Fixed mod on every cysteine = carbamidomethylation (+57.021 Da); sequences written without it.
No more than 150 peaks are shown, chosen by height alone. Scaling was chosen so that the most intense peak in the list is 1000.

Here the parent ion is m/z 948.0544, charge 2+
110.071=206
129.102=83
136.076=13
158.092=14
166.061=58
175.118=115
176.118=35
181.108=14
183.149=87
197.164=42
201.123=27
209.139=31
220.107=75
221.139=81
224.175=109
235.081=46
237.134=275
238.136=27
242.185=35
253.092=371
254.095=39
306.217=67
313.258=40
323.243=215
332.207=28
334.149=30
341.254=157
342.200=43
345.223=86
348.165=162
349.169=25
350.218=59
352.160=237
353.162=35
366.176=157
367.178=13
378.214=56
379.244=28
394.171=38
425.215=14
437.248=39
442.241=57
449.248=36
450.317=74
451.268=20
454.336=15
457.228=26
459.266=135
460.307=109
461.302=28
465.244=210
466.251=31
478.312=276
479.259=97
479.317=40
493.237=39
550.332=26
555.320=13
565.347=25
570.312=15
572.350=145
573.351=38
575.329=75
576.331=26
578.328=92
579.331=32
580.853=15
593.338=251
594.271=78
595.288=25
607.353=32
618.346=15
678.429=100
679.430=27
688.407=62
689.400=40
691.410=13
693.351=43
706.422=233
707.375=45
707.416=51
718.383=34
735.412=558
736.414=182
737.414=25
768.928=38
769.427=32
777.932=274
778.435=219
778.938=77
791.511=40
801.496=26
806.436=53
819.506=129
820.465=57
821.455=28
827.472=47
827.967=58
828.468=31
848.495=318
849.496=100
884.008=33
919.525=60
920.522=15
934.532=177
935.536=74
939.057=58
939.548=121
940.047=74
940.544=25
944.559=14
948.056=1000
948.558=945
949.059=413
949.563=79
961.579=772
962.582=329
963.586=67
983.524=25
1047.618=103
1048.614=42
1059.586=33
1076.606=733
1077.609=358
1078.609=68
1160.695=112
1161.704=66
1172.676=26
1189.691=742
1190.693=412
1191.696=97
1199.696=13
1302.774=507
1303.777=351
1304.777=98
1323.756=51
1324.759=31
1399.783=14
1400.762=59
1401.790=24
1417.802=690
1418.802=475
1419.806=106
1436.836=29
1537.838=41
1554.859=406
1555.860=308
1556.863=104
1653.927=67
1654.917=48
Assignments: 175.118 is y1; 345.223 is y3; 459.266 is y4; 572.350 is y5; 735.412 is y6; 848.495 is y7; 961.579 is y8; 1076.606 is y9; 1189.691 is y10; 1302.774 is y11; 1417.802 is y12; 1554.859 is y13; 777.932 is y13++; 1653.927 is y14; 827.472 is y14++; 884.008 is y15++; 242.185 is b2; 341.254 is b3; 478.312 is b4; 593.338 is b5; 706.422 is b6; 819.506 is b7; 934.532 is b8; 1047.618 is b9; 1160.695 is b10; 580.853 is b10++; 1323.756 is b11; 1436.836 is b12; 158.092 is y1-NH3; 442.241 is y4-NH3; 555.320 is y5-NH3; 718.383 is y6-NH3; 944.559 is y8-NH3; 1059.586 is y9-NH3; 1399.783 is y12-H2O; 1400.762 is y12-NH3; 1537.838 is y13-NH3; 768.928 is y13-H2O++; 224.175 is b2-H2O; 323.243 is b3-H2O; 575.329 is b5-H2O; 688.407 is b6-H2O; 689.400 is b6-NH3; 801.496 is b7-H2O; 313.258 is a3; 450.317 is a4; 565.347 is a5; 678.429 is a6; 791.511 is a7; 939.057 is precursor-H2O++; 939.548 is precursor-NH3++; 948.056 is precursor++; 209.139 is VH-CO internal; 237.134 is VH internal; 253.092 is HD internal; 342.200 is DII internal; 350.218 is LVH internal; 352.160 is VHD internal; 366.176 is HDI internal; 457.228 is DIID internal; 465.244 is LVHD internal; 479.259 is HDII internal; 110.071 is Imm-H; 136.076 is Imm-Y; 238.136 is VH internal iso1; 254.095 is HD internal iso1; 353.162 is VHD internal iso1; 367.178 is HDI internal iso1; 466.251 is LVHD internal iso1; 479.317 is b4 iso1; 573.351 is y5 iso1; 576.331 is b5-H2O iso1; 679.430 is a6 iso1; 736.414 is y6 iso1; 737.414 is y6 iso2; 769.427 is y13-H2O++ iso1; 778.435 is y13++ iso1; 778.938 is y13++ iso2; 827.967 is y14++ iso1; 828.468 is y14++ iso2; 849.496 is y7 iso1; 935.536 is b8 iso1; 940.047 is precursor-NH3++ iso1; 940.544 is precursor-NH3++ iso2; 948.558 is precursor++ iso1; 949.059 is precursor++ iso2; 949.563 is precursor++ iso3; 962.582 is y8 iso1; 963.586 is y8 iso2; 1048.614 is b9 iso1; 1077.609 is y9 iso1; 1078.609 is y9 iso2; 1161.704 is b10 iso1; 1190.693 is y10 iso1; 1191.696 is y10 iso2; 1303.777 is y11 iso1; 1304.777 is y11 iso2; 1324.759 is b11 iso1; 1418.802 is y12 iso1; 1419.806 is y12 iso2; 1555.860 is y13 iso1; 1556.863 is y13 iso2; 1654.917 is y14 iso1
Candidate peptides:
1. KLVHDIIDLIYLNGLR [0.99]
Modified residues: none
Formula: C88H147N23O23
Precursor error: -5.2 ppm
Cleavages seen: 14 of 15
Protein's organism: Homo sapiens
Order not fixed by the main ion series: G14-L15

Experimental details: Material from Homo sapiens was analysed. Protease: trypsin. Note that fragmentation was by HCD.